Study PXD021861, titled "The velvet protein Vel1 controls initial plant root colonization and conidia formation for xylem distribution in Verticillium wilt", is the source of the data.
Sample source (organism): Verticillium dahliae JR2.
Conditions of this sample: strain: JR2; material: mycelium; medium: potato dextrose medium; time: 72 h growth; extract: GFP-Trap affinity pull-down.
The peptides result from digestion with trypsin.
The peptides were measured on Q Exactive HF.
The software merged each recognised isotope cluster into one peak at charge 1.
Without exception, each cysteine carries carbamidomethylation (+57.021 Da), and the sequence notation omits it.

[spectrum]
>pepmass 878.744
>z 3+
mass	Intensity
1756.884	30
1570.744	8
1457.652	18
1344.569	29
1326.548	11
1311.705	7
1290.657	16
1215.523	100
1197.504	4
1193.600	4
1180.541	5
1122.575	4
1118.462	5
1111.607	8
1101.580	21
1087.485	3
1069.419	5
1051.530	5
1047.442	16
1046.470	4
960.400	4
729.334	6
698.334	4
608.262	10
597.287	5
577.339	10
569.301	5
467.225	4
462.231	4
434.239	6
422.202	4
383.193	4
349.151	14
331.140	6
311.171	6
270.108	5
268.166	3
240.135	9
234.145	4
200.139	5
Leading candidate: FSNLTDVDATLLEPASCACHGLDK (prob. 90%)
PTMs: only the fixed ones
Formula: C111H176N30O40S2
Theoretical neutral mass: 2633.2102 Da
Matched intensity: 63%
Species: Verticillium dahliae
Peak annotations: 1215.52 -> y11 | 1344.57 -> y12 | 1457.65 -> y13 | 1290.66 -> b12 | 1047.44 -> y9 | 349.15 -> b3 | 1326.55 -> y12-H2O | 608.26 -> y11^2+ | 1570.74 -> y14 | 729.33 -> y6 | 331.14 -> b3-H2O | 434.24 -> a4 | 569.30 -> y5 | 1118.46 -> y10 | 1197.50 -> y11-H2O | 462.23 -> b4 | 1046.47 -> b10-H2O | 960.40 -> y8